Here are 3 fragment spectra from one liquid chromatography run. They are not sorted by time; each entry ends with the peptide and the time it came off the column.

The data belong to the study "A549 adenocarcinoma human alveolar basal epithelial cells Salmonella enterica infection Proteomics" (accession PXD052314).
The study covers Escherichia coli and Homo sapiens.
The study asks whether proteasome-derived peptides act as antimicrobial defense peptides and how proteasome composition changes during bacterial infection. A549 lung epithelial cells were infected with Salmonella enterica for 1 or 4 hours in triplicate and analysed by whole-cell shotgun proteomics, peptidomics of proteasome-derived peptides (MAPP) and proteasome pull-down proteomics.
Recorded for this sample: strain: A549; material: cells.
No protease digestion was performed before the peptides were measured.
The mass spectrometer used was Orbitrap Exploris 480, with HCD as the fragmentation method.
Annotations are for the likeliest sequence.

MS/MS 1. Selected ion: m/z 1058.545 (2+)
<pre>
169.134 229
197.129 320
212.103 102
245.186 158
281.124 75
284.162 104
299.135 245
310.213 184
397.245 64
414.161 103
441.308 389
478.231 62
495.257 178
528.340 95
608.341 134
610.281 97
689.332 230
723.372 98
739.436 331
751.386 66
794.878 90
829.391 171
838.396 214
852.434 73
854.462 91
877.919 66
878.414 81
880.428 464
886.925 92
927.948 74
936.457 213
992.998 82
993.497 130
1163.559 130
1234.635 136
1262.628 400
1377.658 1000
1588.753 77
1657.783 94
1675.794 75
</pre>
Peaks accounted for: 245.186 -> y2; 441.308 -> y4; 528.340 -> y5; 739.436 -> y7; 854.462 -> y8; 751.386 -> b7; 880.428 -> b8; 1163.559 -> b10; 1262.628 -> b11; 1377.658 -> b12; 689.332 -> b12^2; 1588.753 -> b14; 794.878 -> b14^2; 1675.794 -> b15; 838.396 -> b15^2; 886.925 -> b16^2; 936.457 -> b17^2; 992.998 -> b18^2; 1657.783 -> b15-18; 829.391 -> b15-18^2; 877.919 -> b16-18^2; 878.414 -> b16-17^2; 927.948 -> b17-17^2; 852.434 -> a8; 1234.635 -> a11; 169.134 -> int PV-28; 197.129 -> int PV; 212.103 -> int PN; 281.124 -> int PNS-18; 284.162 -> int SPV; 299.135 -> int PNS; 310.213 -> int PVL; 397.245 -> int SPVL; 414.161 -> int DPNS; 495.257 -> int PNSPV; 608.341 -> int PNSPVL; 993.497 -> b18^2 M+1
Sequence: ALGSHREEPWVDPNSPVLL
Match confidence: 0.99
Competing matches: none
Elution time: 66.6 minutes

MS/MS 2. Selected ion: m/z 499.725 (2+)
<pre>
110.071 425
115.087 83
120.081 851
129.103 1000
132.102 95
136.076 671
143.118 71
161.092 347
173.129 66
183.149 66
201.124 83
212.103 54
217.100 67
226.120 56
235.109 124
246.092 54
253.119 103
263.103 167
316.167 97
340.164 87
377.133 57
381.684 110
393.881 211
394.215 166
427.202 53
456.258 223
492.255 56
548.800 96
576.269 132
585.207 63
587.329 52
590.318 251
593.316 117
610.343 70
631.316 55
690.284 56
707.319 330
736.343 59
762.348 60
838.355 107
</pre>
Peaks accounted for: 161.092 -> y2; 736.343 -> y7; 263.103 -> b2; 576.269 -> b5; 707.319 -> b6; 838.355 -> b7; 690.284 -> b6-17; 235.109 -> a2; 377.133 -> int NMM; 120.081 -> imm F
Sequence: FDAKNMMAA
Match confidence: 0.98
Competing matches: none
Elution time: 42.6 minutes

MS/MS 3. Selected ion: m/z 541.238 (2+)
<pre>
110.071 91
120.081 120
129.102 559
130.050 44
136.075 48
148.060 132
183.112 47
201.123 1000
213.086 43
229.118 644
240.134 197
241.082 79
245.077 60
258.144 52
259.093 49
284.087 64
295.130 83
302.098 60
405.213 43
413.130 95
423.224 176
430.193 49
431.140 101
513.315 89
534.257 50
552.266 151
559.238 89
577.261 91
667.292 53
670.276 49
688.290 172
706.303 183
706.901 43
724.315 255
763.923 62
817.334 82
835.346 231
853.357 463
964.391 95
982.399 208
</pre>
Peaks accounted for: 148.060 -> y1; 295.130 -> y2; 423.224 -> y3; 552.266 -> y4; 667.292 -> y5; 724.315 -> y6; 853.357 -> y7; 982.399 -> y8; 229.118 -> b2; 130.050 -> y1-18; 405.213 -> y3-18; 534.257 -> y4-18; 706.303 -> y6-18; 835.346 -> y7-18; 964.391 -> y8-18; 201.123 -> a2; 240.134 -> int EK-18; 241.082 -> int EE-18; 245.077 -> int DE; 258.144 -> int EK; 259.093 -> int EE; 284.087 -> int EGD-18; 302.098 -> int EGD; 430.193 -> int GDEK; 431.140 -> int EEGD; 120.081 -> imm F
Sequence: VEEGDEKFE
Match confidence: 0.99
Competing matches: none
Elution time: 24.2 minutes